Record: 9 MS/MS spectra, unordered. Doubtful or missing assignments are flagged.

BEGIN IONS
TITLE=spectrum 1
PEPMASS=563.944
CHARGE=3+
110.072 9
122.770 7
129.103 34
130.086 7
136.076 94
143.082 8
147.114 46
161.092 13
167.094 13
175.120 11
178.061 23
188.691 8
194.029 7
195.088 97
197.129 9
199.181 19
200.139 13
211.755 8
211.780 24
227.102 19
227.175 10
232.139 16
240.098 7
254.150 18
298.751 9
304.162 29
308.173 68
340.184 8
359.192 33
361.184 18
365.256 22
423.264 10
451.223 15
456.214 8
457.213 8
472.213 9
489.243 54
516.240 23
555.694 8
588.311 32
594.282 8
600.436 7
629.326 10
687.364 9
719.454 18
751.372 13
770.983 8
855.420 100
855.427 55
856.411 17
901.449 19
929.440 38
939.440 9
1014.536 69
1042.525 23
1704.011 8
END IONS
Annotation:
mz,ion
175.120,y1 +R
232.139,y2 +G
361.184,y3 +E
489.243,y4 +Q
588.311,y5 +V
751.372,y6 +Y
472.213,y4-NH3
161.092,a2
110.072,imm H
136.076,imm Y
Suggested sequence: STDLHSLGQYVQEGR, probable
Formula: C71H112N22O26
Monoisotopic mass: 1688.8118 Da
Bonds covered: 6 of 14
Protein: Glucose-6-phosphate isomerase (pgi, P80860)
Location: 307-321
Order not shown by the fragments: S1-Q9

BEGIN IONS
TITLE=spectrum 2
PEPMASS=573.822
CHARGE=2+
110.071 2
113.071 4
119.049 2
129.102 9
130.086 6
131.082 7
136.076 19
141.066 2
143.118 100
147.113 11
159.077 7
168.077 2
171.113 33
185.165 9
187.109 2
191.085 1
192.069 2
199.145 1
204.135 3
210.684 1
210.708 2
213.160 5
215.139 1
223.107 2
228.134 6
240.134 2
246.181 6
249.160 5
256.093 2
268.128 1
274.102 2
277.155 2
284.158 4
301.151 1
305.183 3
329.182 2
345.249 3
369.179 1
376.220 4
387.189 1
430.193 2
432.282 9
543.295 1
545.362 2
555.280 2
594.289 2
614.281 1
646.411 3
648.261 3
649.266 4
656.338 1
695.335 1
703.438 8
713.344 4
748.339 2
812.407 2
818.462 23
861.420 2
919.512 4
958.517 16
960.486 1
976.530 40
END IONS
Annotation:
mz,ion
147.113,y1 +K
246.181,y2 +V
345.249,y3 +V
432.282,y4 +S
545.362,y5 +L
646.411,y6 +T
703.438,y7 +G
818.462,y8 +N[+0.9840]
919.512,y9 +T
976.530,y10 +G
171.113,b2 +AV
228.134,b3 +G
329.182,b4 +T
129.102,y1-H2O
130.086,y1-NH3
958.517,y10-H2O
143.118,a2
131.082,GT-CO internal
141.066,GT-H2O internal
159.077,GT internal
187.109,SV internal
199.145,VV internal
215.139,TL internal
256.093,GTN[+0.9840]-H2O internal
274.102,GTN[+0.9840] internal
387.189,N[+0.9840]GTL internal
Suggested sequence: AVGTN[+0.9840]GTLSVVK, secure
Formula: C49H87N13O18
Monoisotopic mass: 1145.6292 Da
Bonds covered: 10 of 11
Protein: 33 kDa chaperonin (hslO, P37565)
Location: 109-120
Order not shown by the fragments: A1-V2

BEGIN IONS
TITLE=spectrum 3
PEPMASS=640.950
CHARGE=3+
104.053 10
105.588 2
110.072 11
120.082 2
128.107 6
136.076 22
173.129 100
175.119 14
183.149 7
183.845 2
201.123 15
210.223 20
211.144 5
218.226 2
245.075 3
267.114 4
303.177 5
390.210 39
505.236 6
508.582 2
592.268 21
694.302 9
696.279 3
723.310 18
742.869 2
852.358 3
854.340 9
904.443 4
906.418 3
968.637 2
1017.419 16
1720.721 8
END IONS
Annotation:
mz,ion
175.119,y1 +R
303.177,y3 +GA
390.210,y4 +S
505.236,y5 +D
592.268,y6 +S
723.310,y7 +M
854.340,y8 +M
1017.419,y9 +Y
1720.721,y15
201.123,b2 +SL
694.302,b6
904.443,b8 +PI
852.358,y15-NH3(2+)
173.129,a2
183.149,PI-CO internal
211.144,PI internal
104.053,imm M
136.076,imm Y
Suggested sequence: SLDELNPIYMMSDSGAR with a sodium ion in place of a proton (+21.982 Da); the site is not settled, probable
Protein: DNA-directed RNA polymerase subunit beta' (rpoC, P37871)
Location: 719-735

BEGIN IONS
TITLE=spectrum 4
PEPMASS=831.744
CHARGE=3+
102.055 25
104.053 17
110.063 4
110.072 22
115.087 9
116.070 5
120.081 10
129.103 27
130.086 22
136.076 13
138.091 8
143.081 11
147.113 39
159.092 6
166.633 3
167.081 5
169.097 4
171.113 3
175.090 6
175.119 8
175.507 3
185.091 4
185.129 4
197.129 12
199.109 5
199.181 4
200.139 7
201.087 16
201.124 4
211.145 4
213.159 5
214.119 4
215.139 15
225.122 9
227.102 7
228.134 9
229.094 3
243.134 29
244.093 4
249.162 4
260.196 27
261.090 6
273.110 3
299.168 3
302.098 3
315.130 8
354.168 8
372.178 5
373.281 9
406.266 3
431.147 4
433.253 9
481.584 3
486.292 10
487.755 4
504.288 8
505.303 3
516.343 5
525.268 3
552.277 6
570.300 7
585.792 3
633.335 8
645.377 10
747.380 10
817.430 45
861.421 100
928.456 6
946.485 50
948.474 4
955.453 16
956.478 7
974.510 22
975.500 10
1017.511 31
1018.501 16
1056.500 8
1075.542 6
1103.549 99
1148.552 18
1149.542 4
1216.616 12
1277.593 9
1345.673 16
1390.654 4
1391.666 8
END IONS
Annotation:
mz,ion
147.113,y1 +K
260.196,y2 +L
373.281,y3 +L
516.343,y4 +E[+14.0157]
645.377,y5 +E
817.430,y7 +GD
946.485,y8 +E
1017.511,y9 +A
1148.552,y10 +M
1277.593,y11 +E
433.253,b3 +RYL
504.288,b4 +A
633.335,b5 +E
747.380,b6 +N
861.421,b7 +N
974.510,b8 +I
487.755,b8(2+)
1103.549,b9 +E
552.277,b9(2+)
1216.616,b10 +I
1345.673,b11 +E
129.103,y1-H2O
130.086,y1-NH3
928.456,y8-H2O
185.129,LA internal
200.139,NI-CO internal
201.087,AE internal
215.139,IE-CO internal
225.122,IE-H2O internal
228.134,NI internal
229.094,NN internal
243.134,IE internal
244.093,EN internal
261.090,EM internal
273.110,EE[+14.0157] internal
302.098,EGD internal
315.130,AEN internal
354.168,EIE-H2O internal
372.178,EIE internal
102.055,imm E
104.053,imm M
136.076,imm Y
Suggested sequence: RYLAENNIEIEMAEGDEE[+14.0157]LLK, favoured; RYLAENNIEIEMAEGDE[+14.0157]ELLK, outside chance
The peaks do not settle the modification site.
Protein: Aryl-phospho-beta-D-glucosidase BglH (bglH, P40740)
Location: 275-295

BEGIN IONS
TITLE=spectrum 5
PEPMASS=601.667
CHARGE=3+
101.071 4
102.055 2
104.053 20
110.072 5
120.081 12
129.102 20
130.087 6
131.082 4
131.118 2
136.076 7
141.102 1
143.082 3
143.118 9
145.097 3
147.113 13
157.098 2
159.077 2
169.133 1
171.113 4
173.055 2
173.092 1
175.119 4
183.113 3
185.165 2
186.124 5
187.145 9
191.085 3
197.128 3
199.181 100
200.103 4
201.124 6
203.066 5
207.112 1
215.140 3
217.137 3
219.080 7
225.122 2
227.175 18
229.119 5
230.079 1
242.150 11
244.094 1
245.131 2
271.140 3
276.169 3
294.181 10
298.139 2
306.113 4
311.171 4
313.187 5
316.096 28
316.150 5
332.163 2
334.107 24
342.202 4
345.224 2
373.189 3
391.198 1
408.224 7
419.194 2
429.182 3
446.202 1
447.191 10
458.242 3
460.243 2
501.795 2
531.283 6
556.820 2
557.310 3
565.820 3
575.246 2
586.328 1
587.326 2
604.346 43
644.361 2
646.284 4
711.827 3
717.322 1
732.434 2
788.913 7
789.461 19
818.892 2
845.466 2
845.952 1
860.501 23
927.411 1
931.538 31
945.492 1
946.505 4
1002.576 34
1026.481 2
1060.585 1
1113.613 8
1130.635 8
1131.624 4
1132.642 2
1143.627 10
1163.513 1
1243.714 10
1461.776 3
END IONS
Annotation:
mz,ion
147.113,y1 +K
294.181,y2 +F
408.224,y3 +N
604.346,y5 +PV
732.434,y6 +K
789.461,y7 +G
860.501,y8 +A
931.538,y9 +A
1002.576,y10 +A
501.795,y10(2+)
1130.635,y11 +Q
565.820,y11(2+)
1243.714,y12 +L
1461.776,y14 +SM
788.913,y15(2+) +N[+0.9840]
227.175,b2 +II
342.202,b3 +N[+0.9840]
129.102,y1-H2O
130.087,y1-NH3
276.169,y2-H2O
391.198,y3-NH3
587.326,y5-NH3
1113.613,y11-NH3
557.310,y11-NH3(2+)
199.181,a2
143.082,AA internal
169.133,PV-CO internal
186.124,GK internal
191.085,SM-CO internal
197.128,PV internal
200.103,QA internal
201.124,IN[+0.9840]-CO internal
203.066,N[+0.9840]S internal
217.137,ML-CO internal
219.080,SM internal
229.119,IN[+0.9840] internal
242.150,LQ internal
245.131,ML internal
271.140,QAA internal
298.139,IN[+0.9840]S-H2O internal
311.171,PVN internal
313.187,LQA internal
316.096,N[+0.9840]SM-H2O internal
316.150,IN[+0.9840]S internal
332.163,SML internal
334.107,N[+0.9840]SM internal
373.189,MLQ internal
447.191,IN[+0.9840]SM internal
458.242,PVNF internal
101.071,imm Q
104.053,imm M
120.081,imm F
Suggested sequence: IIN[+0.9840]SMLQAAAGKPVNFK, secure
Formula: C81H135N21O23S
Monoisotopic mass: 1801.9760 Da
Bonds covered: 13 of 16
Protein: Global transcriptional regulator CodY (codY, P39779)
Location: 9-25
Order not shown by the fragments: S4-M5, P13-V14

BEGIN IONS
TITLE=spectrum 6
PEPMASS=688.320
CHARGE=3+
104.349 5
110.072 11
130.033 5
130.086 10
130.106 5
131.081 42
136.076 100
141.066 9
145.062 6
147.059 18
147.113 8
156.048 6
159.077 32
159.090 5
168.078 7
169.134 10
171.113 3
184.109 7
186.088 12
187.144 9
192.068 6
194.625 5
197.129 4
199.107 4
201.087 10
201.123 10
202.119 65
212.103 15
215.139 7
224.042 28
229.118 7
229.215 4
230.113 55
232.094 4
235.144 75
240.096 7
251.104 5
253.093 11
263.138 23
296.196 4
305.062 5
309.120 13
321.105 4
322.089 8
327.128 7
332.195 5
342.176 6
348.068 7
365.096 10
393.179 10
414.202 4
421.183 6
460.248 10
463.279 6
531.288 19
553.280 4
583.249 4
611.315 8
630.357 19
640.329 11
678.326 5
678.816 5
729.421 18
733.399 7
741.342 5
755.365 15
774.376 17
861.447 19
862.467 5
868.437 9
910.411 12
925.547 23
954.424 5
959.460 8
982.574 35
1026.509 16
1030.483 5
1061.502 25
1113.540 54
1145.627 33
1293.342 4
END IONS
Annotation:
mz,ion
147.113,y1 +K
131.081,y3(2+) +GG
332.195,y4 +A
460.248,y5 +Q
531.288,y6 +A
678.326,y7 +M[+15.9949]
130.086,y1-NH3
Suggested sequence: QAAEVC[+71.0371]GGGGGGRPDM[+15.9949]AQAGGK picked at isotope +2, uncertain

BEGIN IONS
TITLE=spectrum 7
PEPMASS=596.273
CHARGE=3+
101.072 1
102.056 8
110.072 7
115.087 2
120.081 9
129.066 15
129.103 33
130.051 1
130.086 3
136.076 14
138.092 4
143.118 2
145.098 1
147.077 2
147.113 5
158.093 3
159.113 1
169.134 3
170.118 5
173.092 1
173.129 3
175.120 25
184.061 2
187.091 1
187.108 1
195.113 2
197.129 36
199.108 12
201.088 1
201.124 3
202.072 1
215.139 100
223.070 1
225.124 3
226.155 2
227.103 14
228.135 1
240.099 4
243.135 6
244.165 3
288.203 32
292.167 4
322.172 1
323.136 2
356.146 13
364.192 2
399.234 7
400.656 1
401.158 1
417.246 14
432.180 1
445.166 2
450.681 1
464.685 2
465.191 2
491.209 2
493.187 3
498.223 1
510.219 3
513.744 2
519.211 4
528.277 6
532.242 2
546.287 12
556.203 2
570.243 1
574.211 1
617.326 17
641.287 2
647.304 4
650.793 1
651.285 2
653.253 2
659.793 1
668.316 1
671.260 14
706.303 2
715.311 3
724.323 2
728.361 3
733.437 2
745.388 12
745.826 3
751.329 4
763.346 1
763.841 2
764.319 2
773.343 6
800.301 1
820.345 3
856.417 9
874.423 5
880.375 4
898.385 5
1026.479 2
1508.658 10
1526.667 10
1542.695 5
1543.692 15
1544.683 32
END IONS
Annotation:
mz,ion
175.120,y1 +R
288.203,y2 +L
417.246,y3 +E
546.287,y4 +E
617.326,y5 +A
745.388,y6 +Q
898.385,y7 +E[+23.9581]
1026.479,y8 +K
513.744,y8(2+)
659.793,y10(2+) +EY
724.323,y11(2+) +E
1544.683,y12 +P
243.135,b2 +EI
158.093,y1-NH3
399.234,y3-H2O
528.277,y4-H2O
728.361,y6-NH3
364.192,y6-H2O(2+)
880.375,y7-H2O
650.793,y10-H2O(2+)
651.285,y10-NH3(2+)
715.311,y11-H2O(2+)
1526.667,y12-H2O
763.841,y12-H2O(2+)
225.124,b2-H2O
322.172,b3-H2O
102.056,a1
215.139,a2
173.092,AE-CO internal
199.108,PE-CO internal
201.088,AE internal
227.103,PE internal
292.167,YK internal
356.146,PEE internal
445.166,YKE[+23.9581] internal
519.211,PEEY internal
574.211,EYKE[+23.9581] internal
647.304,PEEYK internal
800.301,PEEYKE[+23.9581] internal
101.072,imm Q
136.076,imm Y
Suggested sequence: EIPEEYKEQAEELR + an aluminium ion in place of three protons (+23.958 Da) (site open), probable
Protein: Elongation factor G (fusA, P80868)
Location: 198-211

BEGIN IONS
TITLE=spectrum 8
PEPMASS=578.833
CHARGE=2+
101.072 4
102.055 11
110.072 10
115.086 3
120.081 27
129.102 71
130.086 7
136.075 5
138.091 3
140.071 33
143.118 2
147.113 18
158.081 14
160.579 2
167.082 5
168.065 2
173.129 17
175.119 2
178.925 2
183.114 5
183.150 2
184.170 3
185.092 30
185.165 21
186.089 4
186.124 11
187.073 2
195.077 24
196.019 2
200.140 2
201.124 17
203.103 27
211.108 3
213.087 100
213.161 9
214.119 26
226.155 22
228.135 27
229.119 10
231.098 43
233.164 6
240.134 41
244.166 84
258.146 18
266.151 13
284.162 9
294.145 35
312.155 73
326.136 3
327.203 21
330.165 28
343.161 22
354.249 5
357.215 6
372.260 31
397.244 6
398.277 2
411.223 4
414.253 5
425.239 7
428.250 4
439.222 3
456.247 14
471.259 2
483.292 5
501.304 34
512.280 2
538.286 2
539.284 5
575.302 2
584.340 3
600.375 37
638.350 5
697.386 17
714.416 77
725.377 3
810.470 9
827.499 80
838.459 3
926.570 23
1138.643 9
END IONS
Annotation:
mz,ion
147.113,y1 +K
244.166,y2 +P
372.260,y3 +K
501.304,y4 +E
600.375,y5 +V
714.416,y6 +N
827.499,y7 +L
414.253,y7(2+)
926.570,y8 +V
231.098,b2 +ET
330.165,b3 +V
129.102,y1-H2O
130.086,y1-NH3
226.155,y2-H2O
354.249,y3-H2O
483.292,y4-H2O
697.386,y6-NH3
810.470,y7-NH3
213.087,b2-H2O
312.155,b3-H2O
425.239,b4-H2O
539.284,b5-H2O
638.350,b6-H2O
102.055,a1
203.103,a2
173.129,TV-CO internal
183.114,TV-H2O internal
185.165,VL-CO internal
186.124,NV-CO internal
200.140,LN-CO internal
201.124,TV internal
211.108,VE-H2O internal
213.161,VL internal
214.119,NV internal
228.135,LN internal
229.119,VE internal
240.134,EK-H2O internal
258.146,EK internal
327.203,VLN internal
343.161,NVE internal
357.215,VEK internal
428.250,TVLN internal
456.247,LNVE internal
471.259,NVEK internal
Suggested sequence: ETVLNVEKPK, secure
Formula: C51H89N13O17
Monoisotopic mass: 1155.6499 Da
Bonds covered: 8 of 9
Protein: Glucose-6-phosphate isomerase (pgi, P80860)
Location: 326-335
Order not shown by the fragments: E1-T2

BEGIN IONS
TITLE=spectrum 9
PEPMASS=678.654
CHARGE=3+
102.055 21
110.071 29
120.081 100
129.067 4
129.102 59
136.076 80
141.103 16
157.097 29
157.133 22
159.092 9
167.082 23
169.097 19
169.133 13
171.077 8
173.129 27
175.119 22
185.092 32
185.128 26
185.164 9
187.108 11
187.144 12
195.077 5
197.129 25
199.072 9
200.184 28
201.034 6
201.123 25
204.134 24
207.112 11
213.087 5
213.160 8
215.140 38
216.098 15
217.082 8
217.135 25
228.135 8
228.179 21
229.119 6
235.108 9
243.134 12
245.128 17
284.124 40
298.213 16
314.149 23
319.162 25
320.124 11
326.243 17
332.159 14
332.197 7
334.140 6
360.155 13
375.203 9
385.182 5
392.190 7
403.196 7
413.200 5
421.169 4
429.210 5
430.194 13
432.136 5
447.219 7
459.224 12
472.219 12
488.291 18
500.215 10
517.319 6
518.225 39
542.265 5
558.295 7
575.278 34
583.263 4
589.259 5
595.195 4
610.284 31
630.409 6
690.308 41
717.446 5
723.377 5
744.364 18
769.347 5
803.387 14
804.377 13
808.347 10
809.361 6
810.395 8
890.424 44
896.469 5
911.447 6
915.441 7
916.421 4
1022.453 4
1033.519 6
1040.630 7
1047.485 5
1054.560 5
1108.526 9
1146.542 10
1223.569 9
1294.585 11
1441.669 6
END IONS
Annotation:
mz,ion
204.134,y2 +GK
319.162,y3 +N[+0.9840]
447.219,y4 +Q
610.284,y5 +Y
723.377,y6 +L
810.395,y7 +S
911.447,y8 +T
197.129,b2 +VP
459.224,b4 +FD
558.295,b5 +V
744.364,b6 +W
129.102,y1-H2O
187.108,y2-NH3
429.210,y4-H2O
430.194,y4-NH3
169.133,a2
360.155,PFD internal
102.055,imm E
120.081,imm F
136.076,imm Y
159.092,imm W
Suggested sequence: VPFDVWYSETSLYQN[+0.9840]GK, secure
Formula: C95H132N20O30
Monoisotopic mass: 2032.9418 Da
Bonds covered: 11 of 16
Protein: Arginine--tRNA ligase (argS, P46906)
Location: 255-271
Order not shown by the fragments: V1-P2, F3-D4, Y7-E9, G16-K17

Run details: The biological material was derived from Bacillus subtilis subsp. subtilis str. 168. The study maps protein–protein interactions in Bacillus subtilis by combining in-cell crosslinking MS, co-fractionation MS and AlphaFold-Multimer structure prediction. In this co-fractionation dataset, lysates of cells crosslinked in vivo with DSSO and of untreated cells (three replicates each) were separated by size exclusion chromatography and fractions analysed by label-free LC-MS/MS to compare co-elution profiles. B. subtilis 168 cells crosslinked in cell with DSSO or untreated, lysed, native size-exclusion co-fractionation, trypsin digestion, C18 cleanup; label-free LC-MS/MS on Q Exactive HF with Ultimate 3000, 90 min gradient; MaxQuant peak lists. Enzymatic digestion was performed using trypsin.